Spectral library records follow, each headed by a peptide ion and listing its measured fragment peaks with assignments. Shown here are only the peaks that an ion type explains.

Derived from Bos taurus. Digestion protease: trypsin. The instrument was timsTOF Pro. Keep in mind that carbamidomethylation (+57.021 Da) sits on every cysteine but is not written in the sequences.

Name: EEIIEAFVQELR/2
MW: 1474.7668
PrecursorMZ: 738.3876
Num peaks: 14
259.091 23 b2
344.175 9 a3
372.175 16 b3
467.252 11 b4-18
485.258 12 b4
545.301 17 y4
586.302 9 a5
614.297 10 b5
644.366 42 y5
791.434 8 y6
862.470 68 y7
991.515 100 y8
1104.591 10 y9
1105.602 14 y9 isotope
Probability correct: 0.99

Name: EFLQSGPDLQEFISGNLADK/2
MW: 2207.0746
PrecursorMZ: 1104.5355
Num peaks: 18
390.196 2 b3
446.257 2 y4
518.252 2 b4
560.299 2 y5
587.277 2 b5-18
605.299 1 b5
617.325 4 y6
662.313 2 b6
704.359 12 y7
802.397 1 y15^2
874.390 4 b8
909.932 2 y17^2
966.491 4 y18^2
1095.531 3 p-18^2
1115.535 3 b10
1221.599 2 y11
1487.726 3 b13-17
2208.062 100 p
Probability correct: 0.99

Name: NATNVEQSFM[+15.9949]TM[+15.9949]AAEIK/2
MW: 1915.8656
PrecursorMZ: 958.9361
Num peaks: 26
259.138 8 a3
269.126 6 b3-18
270.107 4 b3-17
383.164 9 b4-18
384.150 10 b4-17
389.237 3 y3
401.173 3 b4
460.273 7 y4
483.220 5 b5-17
500.240 14 b5
531.307 6 y5
629.279 7 b6
678.348 6 y6
740.318 4 b7-17
757.343 4 b7
779.388 9 y7
815.871 4 y14^2
844.377 4 b8
862.430 5 y8-64
1073.510 4 y9
1160.528 19 y10
1239.542 3 b11
1288.581 14 y11
1417.621 3 y12
1731.785 16 y15
1916.867 100 p
Probability correct: 0.99